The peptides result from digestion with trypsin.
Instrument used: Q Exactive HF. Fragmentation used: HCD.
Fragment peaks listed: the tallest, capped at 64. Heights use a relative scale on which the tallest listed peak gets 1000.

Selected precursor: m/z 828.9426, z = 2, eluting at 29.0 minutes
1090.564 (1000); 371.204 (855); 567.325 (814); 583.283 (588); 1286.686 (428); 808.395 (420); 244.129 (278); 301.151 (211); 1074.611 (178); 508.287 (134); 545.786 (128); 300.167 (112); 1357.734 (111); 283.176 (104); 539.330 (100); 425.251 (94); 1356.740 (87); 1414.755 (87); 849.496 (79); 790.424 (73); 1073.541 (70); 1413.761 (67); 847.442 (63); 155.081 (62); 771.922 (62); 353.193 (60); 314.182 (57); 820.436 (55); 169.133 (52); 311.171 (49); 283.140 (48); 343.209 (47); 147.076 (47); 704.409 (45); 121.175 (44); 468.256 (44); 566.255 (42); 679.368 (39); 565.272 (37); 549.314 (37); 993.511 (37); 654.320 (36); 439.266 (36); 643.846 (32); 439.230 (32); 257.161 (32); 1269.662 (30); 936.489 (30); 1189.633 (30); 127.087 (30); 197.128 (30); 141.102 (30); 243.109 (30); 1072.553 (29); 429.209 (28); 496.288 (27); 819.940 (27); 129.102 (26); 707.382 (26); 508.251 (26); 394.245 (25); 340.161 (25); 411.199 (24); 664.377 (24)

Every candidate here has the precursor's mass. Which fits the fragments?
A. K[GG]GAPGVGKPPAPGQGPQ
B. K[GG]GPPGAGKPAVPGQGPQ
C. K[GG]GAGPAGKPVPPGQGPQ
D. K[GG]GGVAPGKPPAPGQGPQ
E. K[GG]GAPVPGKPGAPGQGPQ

Answer: E, K[GG]GAPVPGKPGAPGQGPQ.

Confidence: confident, 99%
Fragment annotation:
- int PG-CO, 127.09
- y1, 147.08
- int PG, 155.08
- int PV-CO, 169.13
- int PV, 197.13
- int GQG, 243.11
- y2, 244.13
- b2-NH3, 283.14
- int PGK, 283.18
- b2, 300.17
- y3, 301.15
- int PGQG, 340.16
- a3, 343.21
- b3-H2O, 353.19
- b3, 371.20
- y4-H2O, 411.20
- b8++, 425.25
- y4, 429.21
- b4, 468.26
- int PGAPGQ, 508.25
- int PGKPGA, 508.29
- a5, 539.33
- y12++, 545.79
- b5-H2O, 549.31
- y6-NH3, 566.26
- b5, 567.33
- y6, 583.28
- y14++, 643.85
- y7, 654.32
- b6, 664.38
- y15++, 679.37
- b15++, 707.38
- y9, 808.40
- prec-H2O++, 819.94
- prec-NH3++, 820.44
- b8, 849.50
- y10, 936.49
- y11, 993.51
- y12-NH3, 1073.54
- b11, 1074.61
- y12, 1090.56
- y13, 1189.63
- y14-NH3, 1269.66
- y14, 1286.69
- b14, 1356.74
- b14 13C, 1357.73
- b15, 1413.76
- y16, 1414.76